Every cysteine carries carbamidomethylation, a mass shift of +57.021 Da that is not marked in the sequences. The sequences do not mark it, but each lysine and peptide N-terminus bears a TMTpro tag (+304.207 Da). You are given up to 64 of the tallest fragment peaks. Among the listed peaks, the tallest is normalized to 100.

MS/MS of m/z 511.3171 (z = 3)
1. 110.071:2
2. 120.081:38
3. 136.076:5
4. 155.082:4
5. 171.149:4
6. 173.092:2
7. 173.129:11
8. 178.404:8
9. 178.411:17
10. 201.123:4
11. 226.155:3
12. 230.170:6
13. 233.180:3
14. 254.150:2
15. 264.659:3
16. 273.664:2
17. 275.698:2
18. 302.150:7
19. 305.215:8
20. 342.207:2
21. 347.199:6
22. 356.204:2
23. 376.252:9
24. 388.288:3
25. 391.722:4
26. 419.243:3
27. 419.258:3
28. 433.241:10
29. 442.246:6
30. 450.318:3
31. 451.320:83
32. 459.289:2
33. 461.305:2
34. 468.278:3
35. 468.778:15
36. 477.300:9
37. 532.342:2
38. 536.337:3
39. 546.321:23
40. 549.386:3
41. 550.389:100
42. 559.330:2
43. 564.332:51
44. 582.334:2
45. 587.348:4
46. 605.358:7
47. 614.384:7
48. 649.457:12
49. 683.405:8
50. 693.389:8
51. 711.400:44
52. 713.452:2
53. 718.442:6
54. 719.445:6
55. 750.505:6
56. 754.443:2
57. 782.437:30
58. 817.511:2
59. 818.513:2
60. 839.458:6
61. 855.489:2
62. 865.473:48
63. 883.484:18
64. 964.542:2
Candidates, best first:
1. ATSFATVVK: high
Modified residues: only the fixed ones
Molecular formula: C58[13C]14H120N12[15N]4O19
Theoretical neutral mass: 1530.9267 Da
Error: +1.8 ppm
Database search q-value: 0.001
Source protein: Microtubule-actin cross-linking factor 1, isoforms 1/2/3/4/5 (MACF1, Q9UPN3)
Residues: 3670-3678
Residues the ladder does not order: none
What each peak is:
* 120.081 = imm F
* 155.082 = AT-18 internal
* 173.092 = AT internal
* 173.129 = TV-28 internal
* 201.123 = TV internal
* 275.698 = y2^2
* 305.215 = cleaved tag
* 376.252 = b1
* 451.320 = y1
* 459.289 = b2-18
* 477.300 = b2
* 536.337 = a3
* 546.321 = b3-18
* 550.389 = y2
* 564.332 = b3
* 649.457 = y3
* 683.405 = a4
* 693.389 = b4-18
* 711.400 = b4
* 750.505 = y4
* 754.443 = a5
* 782.437 = b5
* 855.489 = a6
* 865.473 = b6-18
* 883.484 = b6
* 964.542 = b7-18

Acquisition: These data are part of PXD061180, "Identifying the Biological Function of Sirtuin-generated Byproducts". Source organism: Homo sapiens. Recorded for this sample: strain: HCT116; material: cell lysate; extract: soluble fraction after 48-58 °C heat gradient; multiplexed treatments: water control, O-acetyl-ADP-ribose, ADP-ribose, nicotinamide, NAD, AMP (1 mM each). Digested with trypsin. Acquired on Orbitrap Fusion Lumos with HCD.